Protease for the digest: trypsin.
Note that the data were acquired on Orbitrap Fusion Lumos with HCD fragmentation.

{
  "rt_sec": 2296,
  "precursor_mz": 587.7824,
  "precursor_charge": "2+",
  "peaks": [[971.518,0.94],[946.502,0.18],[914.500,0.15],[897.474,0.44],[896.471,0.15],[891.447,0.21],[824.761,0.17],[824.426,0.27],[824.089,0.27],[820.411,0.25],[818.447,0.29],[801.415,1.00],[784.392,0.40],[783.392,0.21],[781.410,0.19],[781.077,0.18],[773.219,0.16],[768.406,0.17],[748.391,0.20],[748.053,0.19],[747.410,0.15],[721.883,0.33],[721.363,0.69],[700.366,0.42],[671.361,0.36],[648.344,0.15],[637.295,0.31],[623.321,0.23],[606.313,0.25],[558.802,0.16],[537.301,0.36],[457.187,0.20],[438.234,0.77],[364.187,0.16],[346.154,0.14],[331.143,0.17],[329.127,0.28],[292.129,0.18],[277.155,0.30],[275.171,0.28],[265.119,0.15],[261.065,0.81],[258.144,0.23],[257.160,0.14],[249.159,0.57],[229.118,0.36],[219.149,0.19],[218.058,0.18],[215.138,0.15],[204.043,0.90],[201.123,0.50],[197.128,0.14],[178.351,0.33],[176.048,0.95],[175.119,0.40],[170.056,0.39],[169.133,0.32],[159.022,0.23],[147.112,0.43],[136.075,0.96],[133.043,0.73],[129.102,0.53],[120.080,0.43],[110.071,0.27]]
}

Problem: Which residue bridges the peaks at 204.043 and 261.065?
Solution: The match is glycine (G): gap 57.022, residue mass 57.021.

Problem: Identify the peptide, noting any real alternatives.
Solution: [Carbamyl]-C[Carbamidomethyl]GLTYVYQK - 0.90

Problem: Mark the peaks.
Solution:
  129.102 y1-H2O
  133.043 imm C(cam)
  136.075 imm Y
  147.112 y1
  176.048 a1
  197.128 internal LT-H2O
  204.043 b1
  215.138 internal LT
  257.160 y2-H2O
  258.144 y2-NH3
  261.065 b2
  265.119 internal TY
  275.171 y2
  292.129 internal YQ
  346.154 a3
  364.187 internal TYV
  438.234 y3
  457.187 b4-H2O
  537.301 y4
  700.366 y5
  784.392 y6-NH3
  801.415 y6
  897.474 y7-NH3
  914.500 y7
  971.518 y8

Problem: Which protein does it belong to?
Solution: Ubiquitin-ribosomal protein eS31y fusion protein (RPS27AB, P59232), residues 144 to 152 (shared; other genes: 1).

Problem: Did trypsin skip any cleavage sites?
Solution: No missed cleavages.

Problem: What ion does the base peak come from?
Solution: m/z 801.415 is due to y6, that is, the last 6 residues (TYVYQK), charge 1+.